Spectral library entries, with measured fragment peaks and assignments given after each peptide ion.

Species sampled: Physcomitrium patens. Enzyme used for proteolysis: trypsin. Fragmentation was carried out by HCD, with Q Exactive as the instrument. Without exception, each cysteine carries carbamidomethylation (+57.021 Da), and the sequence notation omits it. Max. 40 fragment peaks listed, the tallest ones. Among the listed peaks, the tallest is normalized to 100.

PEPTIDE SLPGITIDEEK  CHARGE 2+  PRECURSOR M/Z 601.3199
<peaks>
> 120.081	16
> 121.044	3
> 127.086	6 internal-PG-CO
> 128.107	4
> 129.103	9 y1-H2O
> 130.086	4 y1-NH3
> 136.076	4
> 147.113	9 y1
> 155.082	46 internal-PG
> 173.129	71 a2
> 175.120	3
> 201.124	14 b2
> 205.096	3
> 227.174	4
> 240.134	3
> 240.171	9
> 247.124	3
> 258.144	5 y2-H2O
> 261.154	3
> 268.167	14 internal-LPG
> 276.155	12 y2
> 351.202	8
> 369.214	4 internal-PGIT
> 387.188	11 y3-H2O
> 405.197	5 y3
> 431.253	6
> 451.668	3
> 492.755	3 y9-NH3^2
> 501.262	100 y9^2
> 520.224	12 y4
> 597.323	7 internal-PGITID
> 633.309	11 y5
> 734.359	38 y6
> 847.437	13 y7
> 855.414	4
> 880.151	3
> 904.466	40 y8
> 1001.521	34 y9
> 1002.513	11
> 1162.974	4
</peaks>
Match probability: 0.99

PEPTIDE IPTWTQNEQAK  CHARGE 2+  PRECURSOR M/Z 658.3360
<peaks>
> 111.637	8
> 114.434	8
> 129.102	13 y1-H2O
> 130.065	20
> 130.086	9 y1-NH3
> 149.108	9
> 154.434	8
> 159.091	19 immonium W
> 171.112	27 internal-PT-CO
> 181.097	12 internal-PT-H2O
> 183.149	30 a2
> 185.165	11
> 199.107	33 internal-PT
> 205.370	8
> 211.143	26 b2
> 218.149	22 y2
> 232.704	8
> 260.136	16
> 302.114	8
> 312.191	8 b3
> 319.826	9
> 367.173	9
> 502.741	13 y8^2
> 544.265	12 y9-H2O^2
> 589.288	18 y5
> 592.785	18 y10-H2O^2
> 593.274	13 y10-NH3^2
> 601.792	100 y10^2
> 717.354	24 y6
> 818.400	48 y7
> 930.220	10
> 1004.474	39 y8
> 1105.532	51 y9
> 1115.499	14
> 1202.584	16 y10
</peaks>
Match probability: 0.99

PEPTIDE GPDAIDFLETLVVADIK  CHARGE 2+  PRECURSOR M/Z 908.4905
<peaks>
> 120.081	25 immonium F
> 121.078	18
> 127.086	29 a2
> 129.102	17 y1-H2O
> 130.086	10 y1-NH3
> 136.075	11
> 147.112	25 y1
> 155.081	28 b2
> 213.087	29 internal-PD
> 231.148	13
> 242.149	14
> 247.105	10
> 260.196	37 y2
> 270.108	100 b3
> 284.122	18 internal-PDA
> 286.138	14 internal-VAD
> 313.150	51 a4
> 341.144	91 b4
> 375.224	12 y3
> 408.224	10
> 409.206	20
> 426.233	69 a5
> 438.159	10
> 446.260	30 y4
> 454.229	23 b5
> 456.170	12
> 545.330	35 y5
> 569.254	14 b6
> 644.403	17
> 701.353	13
> 716.323	11 b7
> 719.357	12
> 757.482	11 y7
> 818.438	14
> 858.537	22
> 987.573	32 y9
> 1100.657	34 y10
> 1247.722	27 y11
> 1362.750	65 y12
> 1475.822	14 y13
</peaks>
Match probability: 0.99

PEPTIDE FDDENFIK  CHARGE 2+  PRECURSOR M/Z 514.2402
<peaks>
> 103.055	6
> 120.081	100 immonium F
> 121.078	9
> 129.102	6 y1-H2O
> 130.086	6 y1-NH3
> 131.097	2
> 136.076	8
> 137.073	2
> 147.113	8 y1
> 175.119	3
> 177.102	3
> 185.148	2
> 185.165	8
> 187.108	7
> 189.102	4
> 191.118	4
> 213.161	4
> 215.102	4
> 217.098	9
> 227.176	2
> 229.154	5
> 235.108	9 a2
> 260.197	4 y2
> 263.103	6 b2
> 271.251	2
> 329.149	3
> 337.149	3
> 345.210	2
> 355.161	3
> 359.120	4 internal-DEN
> 391.157	2
> 474.154	2
> 503.283	6
> 506.188	2 internal-DENF
> 524.307	3
> 621.217	3 b5
> 713.418	4
> 765.378	10 y6
> 815.458	4
> 880.402	13 y7
</peaks>
Match probability: 0.98